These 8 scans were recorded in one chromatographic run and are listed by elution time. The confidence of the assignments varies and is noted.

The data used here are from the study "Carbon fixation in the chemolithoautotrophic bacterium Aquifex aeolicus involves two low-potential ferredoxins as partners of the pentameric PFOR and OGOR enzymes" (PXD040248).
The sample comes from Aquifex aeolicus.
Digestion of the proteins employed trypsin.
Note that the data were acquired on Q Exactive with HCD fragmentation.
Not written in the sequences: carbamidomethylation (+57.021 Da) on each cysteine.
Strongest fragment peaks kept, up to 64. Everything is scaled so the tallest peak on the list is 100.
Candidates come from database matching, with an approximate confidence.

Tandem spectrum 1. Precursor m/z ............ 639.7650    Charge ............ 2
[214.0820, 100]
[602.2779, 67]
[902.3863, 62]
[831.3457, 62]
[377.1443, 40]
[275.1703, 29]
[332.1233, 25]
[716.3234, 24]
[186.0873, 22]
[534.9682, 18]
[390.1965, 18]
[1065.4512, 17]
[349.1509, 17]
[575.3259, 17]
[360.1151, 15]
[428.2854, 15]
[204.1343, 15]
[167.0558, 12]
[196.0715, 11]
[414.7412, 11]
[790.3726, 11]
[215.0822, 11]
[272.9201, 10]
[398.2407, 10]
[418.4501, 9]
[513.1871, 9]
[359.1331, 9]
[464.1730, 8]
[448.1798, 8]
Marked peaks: 214.08: b2+, 602.28: y6+, 902.39: y9+, 831.35: y8+, 377.14: b3+, 275.17: y3+, 716.32: y7+, 186.09: a2+, 390.20: y4+, 1065.45: y10+, 349.15: a3+, 360.12: b3-NH3+, 204.13: y2+, 196.07: b2-H2O+, 359.13: b3-H2O+, 448.18: b4+
Candidate sequences:
1) (+27.99)-GQYADNPDDAGK, 0.90
Backbone bonds with an ion: 8 of 11

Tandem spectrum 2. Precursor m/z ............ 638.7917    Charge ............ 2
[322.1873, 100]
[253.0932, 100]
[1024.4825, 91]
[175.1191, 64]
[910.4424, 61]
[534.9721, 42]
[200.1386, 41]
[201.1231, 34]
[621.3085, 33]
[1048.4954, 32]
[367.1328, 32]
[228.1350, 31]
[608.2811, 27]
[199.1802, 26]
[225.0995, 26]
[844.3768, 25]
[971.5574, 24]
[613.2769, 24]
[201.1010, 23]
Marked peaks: 322.19: y2+, 253.09: b2+, 1024.48: y8+, 175.12: y1+, 910.44: y7+, 367.13: b3+, 225.10: a2+
Candidate sequences:
1) DHNMLQTDFR, 0.70
2) something unlisted, 0.30

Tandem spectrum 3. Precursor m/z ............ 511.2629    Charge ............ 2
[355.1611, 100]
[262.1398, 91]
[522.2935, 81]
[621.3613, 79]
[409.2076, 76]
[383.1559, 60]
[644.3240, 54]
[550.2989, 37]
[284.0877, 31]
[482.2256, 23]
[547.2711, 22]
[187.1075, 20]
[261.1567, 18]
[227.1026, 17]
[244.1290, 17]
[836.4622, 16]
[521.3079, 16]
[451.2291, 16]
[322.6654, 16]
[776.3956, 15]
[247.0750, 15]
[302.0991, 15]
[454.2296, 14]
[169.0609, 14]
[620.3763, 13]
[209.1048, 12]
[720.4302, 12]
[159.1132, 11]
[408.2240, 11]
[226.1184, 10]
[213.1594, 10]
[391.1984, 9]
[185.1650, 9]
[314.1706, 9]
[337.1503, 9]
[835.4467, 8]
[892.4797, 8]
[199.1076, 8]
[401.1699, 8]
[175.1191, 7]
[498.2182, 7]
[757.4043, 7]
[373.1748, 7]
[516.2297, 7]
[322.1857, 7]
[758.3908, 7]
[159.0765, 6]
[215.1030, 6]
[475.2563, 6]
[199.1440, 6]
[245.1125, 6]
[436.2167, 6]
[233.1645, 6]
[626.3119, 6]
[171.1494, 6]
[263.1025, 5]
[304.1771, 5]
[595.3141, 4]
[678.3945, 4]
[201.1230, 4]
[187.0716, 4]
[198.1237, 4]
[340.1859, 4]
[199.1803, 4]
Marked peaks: 262.14: y2+, 522.29: y4+, 621.36: y5+, 409.21: y3+, 383.16: b4-H2O+, 284.09: b3-H2O+, 482.23: b5-H2O+, 187.11: int(DV-CO), 244.13: y2-H2O+, 302.10: b3+, 169.06: b2-H2O+, 720.43: y6+, 213.16: int(VL), 391.20: y3-H2O+, 185.17: int(VL-CO), 314.17: int(DVV), 892.48: y8+, 401.17: b4+, 373.17: a4+, 159.08: a2+, 215.10: int(DV), 475.26: int(VLFN(+0.98)), 199.14: int(VV), 245.11: y2-NH3+, 171.15: int(VV-CO), 263.10: int(FN(+0.98)), 595.31: b6-H2O+, 187.07: b2+
Candidate sequences:
1) EGDVVLFN(+0.98)K, 0.98
Backbone bonds with an ion: 7 of 8

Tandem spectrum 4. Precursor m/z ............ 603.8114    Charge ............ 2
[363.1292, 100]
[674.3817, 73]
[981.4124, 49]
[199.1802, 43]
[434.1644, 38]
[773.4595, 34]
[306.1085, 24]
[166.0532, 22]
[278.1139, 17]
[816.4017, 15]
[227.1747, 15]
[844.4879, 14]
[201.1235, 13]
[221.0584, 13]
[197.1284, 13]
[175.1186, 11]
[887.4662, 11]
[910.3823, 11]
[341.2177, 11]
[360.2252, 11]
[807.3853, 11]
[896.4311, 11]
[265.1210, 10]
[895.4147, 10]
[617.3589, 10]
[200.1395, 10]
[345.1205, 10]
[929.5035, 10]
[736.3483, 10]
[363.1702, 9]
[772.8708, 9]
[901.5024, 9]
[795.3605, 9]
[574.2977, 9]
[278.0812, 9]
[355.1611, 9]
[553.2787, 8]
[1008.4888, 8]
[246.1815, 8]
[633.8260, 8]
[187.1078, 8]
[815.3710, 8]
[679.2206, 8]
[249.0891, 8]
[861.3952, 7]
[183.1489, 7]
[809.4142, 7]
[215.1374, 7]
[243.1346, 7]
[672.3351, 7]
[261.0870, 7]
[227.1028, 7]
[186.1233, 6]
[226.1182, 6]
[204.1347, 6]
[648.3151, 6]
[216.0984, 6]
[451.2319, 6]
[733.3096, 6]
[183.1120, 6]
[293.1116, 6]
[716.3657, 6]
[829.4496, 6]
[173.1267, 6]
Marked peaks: 363.13: b3+, 674.38: y7+, 434.16: b4+, 773.46: y8+, 306.11: b2+, 278.11: a2+, 844.49: y9+, 360.23: y3+, 617.36: y6+, 345.12: b3-H2O+, 901.50: y10+, 246.18: y2+, 216.10: int(GGT)
Candidate sequences:
1) (+27.99)-NYGAVGGTVNVK, 0.90
Backbone bonds with an ion: 7 of 11

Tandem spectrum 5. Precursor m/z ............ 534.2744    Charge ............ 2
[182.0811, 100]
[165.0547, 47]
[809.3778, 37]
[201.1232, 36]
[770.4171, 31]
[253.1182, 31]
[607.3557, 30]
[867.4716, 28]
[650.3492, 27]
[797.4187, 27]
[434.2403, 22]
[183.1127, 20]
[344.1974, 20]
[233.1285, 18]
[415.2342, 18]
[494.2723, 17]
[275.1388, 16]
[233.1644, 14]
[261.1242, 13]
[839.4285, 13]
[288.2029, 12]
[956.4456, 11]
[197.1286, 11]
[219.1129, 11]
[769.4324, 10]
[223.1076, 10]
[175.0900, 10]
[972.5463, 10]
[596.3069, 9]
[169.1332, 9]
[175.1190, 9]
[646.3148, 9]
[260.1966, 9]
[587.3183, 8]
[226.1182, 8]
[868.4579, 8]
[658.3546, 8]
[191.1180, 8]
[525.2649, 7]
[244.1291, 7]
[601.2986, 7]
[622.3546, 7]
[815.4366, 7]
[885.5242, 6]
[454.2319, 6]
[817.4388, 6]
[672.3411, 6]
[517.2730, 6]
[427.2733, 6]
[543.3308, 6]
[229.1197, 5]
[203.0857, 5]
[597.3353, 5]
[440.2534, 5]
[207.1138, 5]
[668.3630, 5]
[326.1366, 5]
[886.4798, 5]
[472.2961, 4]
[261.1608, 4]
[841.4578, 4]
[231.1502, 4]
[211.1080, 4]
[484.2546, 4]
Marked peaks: 182.08: y1+, 201.12: a2+, 253.12: y2+, 650.35: b6-H2O+, 797.42: b7-H2O+, 344.20: int(PVF), 415.23: int(PVFA), 839.43: y7+, 596.31: y5+, 868.46: b8-H2O+, 525.26: precursor-H2O++, 815.44: b7+, 454.23: b4-H2O+, 229.12: b2+, 440.25: int(VDKP), 668.36: b6+, 326.14: b3-H2O+, 886.48: b8+, 472.30: int(KPVF), 211.11: b2-H2O+
Candidate sequences:
1) EVDKPVFAY, 0.99
Backbone bonds with an ion: 5 of 8

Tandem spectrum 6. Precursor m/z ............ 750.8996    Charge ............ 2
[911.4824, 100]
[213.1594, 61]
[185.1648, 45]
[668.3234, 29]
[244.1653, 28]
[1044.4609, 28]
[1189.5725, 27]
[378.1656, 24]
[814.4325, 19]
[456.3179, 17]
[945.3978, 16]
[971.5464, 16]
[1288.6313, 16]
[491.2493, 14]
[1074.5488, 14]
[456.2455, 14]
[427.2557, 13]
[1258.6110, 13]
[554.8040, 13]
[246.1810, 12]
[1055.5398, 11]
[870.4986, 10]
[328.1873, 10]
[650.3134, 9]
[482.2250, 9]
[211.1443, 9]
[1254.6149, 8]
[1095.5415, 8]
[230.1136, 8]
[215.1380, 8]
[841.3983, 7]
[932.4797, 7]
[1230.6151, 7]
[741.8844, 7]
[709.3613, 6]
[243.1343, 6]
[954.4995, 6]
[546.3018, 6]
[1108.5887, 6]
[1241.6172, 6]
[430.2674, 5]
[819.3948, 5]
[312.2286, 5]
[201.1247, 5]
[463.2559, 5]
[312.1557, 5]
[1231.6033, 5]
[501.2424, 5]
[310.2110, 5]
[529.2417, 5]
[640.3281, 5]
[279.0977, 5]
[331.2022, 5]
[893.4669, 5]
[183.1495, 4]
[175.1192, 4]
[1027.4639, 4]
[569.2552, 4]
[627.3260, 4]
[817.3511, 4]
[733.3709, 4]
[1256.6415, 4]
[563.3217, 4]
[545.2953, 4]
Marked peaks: 668.32: b12-H2O++, 1044.46: b9+, 456.32: y4+, 945.40: b8+, 971.55: y9+, 554.80: y10++, 246.18: y2+, 870.50: y8+, 1254.61: b11+, 741.88: precursor-NH3++, 954.50: y9-NH3+, 1108.59: y10+, 201.12: a2+, 501.24: a4+, 310.21: int(VPI), 529.24: b4+, 627.33: y11-H2O++
Candidate sequences:
1) DLYHTGEEVPIVK via the M+1 peak, 0.90
Backbone bonds with an ion: 6 of 12

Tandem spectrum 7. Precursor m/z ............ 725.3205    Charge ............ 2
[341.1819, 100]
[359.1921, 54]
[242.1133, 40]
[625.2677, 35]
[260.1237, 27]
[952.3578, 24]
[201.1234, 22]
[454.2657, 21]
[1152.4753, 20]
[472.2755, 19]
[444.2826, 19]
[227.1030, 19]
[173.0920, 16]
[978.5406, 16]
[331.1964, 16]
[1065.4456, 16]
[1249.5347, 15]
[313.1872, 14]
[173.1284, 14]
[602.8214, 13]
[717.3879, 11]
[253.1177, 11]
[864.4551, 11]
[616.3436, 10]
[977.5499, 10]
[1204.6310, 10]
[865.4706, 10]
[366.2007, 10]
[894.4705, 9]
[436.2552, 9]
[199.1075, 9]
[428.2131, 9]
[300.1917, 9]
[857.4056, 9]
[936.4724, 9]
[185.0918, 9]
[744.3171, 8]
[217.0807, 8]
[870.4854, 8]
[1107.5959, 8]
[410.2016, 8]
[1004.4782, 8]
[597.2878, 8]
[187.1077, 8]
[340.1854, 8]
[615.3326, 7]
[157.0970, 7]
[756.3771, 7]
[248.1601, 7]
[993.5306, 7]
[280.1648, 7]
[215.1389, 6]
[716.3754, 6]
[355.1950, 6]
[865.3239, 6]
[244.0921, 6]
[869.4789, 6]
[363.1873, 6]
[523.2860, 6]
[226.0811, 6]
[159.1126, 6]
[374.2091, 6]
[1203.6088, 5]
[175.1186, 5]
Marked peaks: 857.41: y7+, 744.32: y6+, 217.08: b2+, 1004.48: y8+, 597.29: y5+, 248.16: y2+, 363.19: y3+
Candidate sequences:
1) TDNDFLM(+15.99)YADTK, 0.75
2) something unlisted, 0.25

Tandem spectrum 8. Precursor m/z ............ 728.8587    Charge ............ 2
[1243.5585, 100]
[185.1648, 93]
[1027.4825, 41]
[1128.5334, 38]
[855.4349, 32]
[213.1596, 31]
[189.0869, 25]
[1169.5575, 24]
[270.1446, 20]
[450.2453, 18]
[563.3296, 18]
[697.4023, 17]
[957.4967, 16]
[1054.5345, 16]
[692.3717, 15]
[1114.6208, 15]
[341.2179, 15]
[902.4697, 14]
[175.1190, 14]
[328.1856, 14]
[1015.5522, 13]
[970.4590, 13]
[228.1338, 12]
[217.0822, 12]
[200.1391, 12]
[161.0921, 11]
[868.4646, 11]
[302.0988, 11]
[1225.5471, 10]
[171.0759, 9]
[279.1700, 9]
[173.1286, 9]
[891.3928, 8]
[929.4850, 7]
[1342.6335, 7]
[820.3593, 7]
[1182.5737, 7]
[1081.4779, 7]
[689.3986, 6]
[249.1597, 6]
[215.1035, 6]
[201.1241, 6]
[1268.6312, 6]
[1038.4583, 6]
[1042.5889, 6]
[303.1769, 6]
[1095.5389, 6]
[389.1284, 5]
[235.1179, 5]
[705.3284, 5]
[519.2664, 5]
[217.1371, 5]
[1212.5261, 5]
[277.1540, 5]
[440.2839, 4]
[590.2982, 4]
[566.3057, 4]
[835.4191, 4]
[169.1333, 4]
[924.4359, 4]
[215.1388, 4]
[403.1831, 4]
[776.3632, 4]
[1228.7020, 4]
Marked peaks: 1243.56: y10+, 185.16: a2+, 1027.48: y8+, 1128.53: y9+, 855.43: y6+, 213.16: b2+, 189.09: int(DT-CO), 450.25: y3+, 563.33: y4+, 692.37: y5+, 175.12: y1+, 328.19: b3+, 970.46: y7+, 217.08: int(DT), 1225.55: y10-H2O+, 1342.63: y11+, 215.10: int(VD), 303.18: y2+, 389.13: int(DTGD)
Candidate sequences:
1) LVDTGDYEIFQR via the M+1 peak, 0.99
Backbone bonds with an ion: 11 of 11